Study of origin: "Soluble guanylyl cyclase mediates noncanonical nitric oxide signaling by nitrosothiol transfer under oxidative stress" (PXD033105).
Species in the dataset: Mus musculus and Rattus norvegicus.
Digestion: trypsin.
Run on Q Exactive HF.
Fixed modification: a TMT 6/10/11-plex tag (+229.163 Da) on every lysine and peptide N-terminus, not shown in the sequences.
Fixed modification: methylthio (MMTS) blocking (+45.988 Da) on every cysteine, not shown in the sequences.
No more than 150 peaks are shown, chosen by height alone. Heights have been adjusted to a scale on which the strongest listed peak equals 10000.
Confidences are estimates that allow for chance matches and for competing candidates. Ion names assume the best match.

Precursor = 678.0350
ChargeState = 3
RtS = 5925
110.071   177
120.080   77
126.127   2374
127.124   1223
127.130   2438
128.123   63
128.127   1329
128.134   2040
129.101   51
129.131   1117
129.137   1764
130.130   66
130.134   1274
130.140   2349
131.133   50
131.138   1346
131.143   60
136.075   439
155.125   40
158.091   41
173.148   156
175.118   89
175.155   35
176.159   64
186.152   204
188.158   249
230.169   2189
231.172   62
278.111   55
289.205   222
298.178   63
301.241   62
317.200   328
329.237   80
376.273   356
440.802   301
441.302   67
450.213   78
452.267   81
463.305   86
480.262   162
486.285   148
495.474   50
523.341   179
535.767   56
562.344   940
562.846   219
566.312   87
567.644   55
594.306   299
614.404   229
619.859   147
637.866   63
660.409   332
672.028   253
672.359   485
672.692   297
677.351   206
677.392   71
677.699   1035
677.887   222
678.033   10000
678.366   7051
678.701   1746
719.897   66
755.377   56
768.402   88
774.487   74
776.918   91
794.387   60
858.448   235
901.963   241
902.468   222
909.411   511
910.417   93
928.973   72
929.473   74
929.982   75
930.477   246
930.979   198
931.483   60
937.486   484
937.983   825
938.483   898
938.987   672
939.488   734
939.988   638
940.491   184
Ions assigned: Imm-F = 120.080, tag reporter = 126.127, tag reporter = 127.124, tag reporter = 127.130, tag reporter = 128.123, tag reporter = 128.127, tag reporter = 128.134, tag reporter = 129.131, tag reporter = 129.137, tag reporter = 130.130, tag reporter = 130.134, tag reporter = 130.140, tag reporter = 131.133, tag reporter = 131.138, tag reporter = 131.143, Imm-Y = 136.075, intact tag = 230.169, intact tag isotope = 231.172, internal YN = 278.111, a1 = 289.205, b1 = 317.200, y1 = 376.273, y3^2 = 440.802, y3^2 isotope = 441.302, a2 = 452.267, b2 = 480.262, y2 = 523.341, y5^2 = 562.344, y5^2 isotope = 562.846, a3 = 566.312, b3 = 594.306, y6^2 = 619.859, parent-H2O^3 = 672.028, parent-NH3^3 = 672.359, parent-NH3^3 isotope = 672.692, parent^3 = 678.033, parent^3 isotope = 678.366, parent^3 2nd isotope = 678.701, y8^2 = 719.897, b9^2 = 755.377, y9-NH3^2 = 768.402, y9^2 = 776.918, b5 = 794.387, y10^2 = 858.448, b6 = 909.411, b6 isotope = 910.417
Sequences that fit:
- SYNAEDNEKFK [99%]
Modified residues: only the fixed ones
Theoretical neutral mass: 2031.0882 Da
Precursor mass error: -2.5 ppm
Share of listed intensity explained: 82%
Bond coverage: 8 of 10
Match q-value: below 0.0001
Measured neutral mass: 2031.083 Da
Order not fixed by the main ion series: A4-E5, N7-E8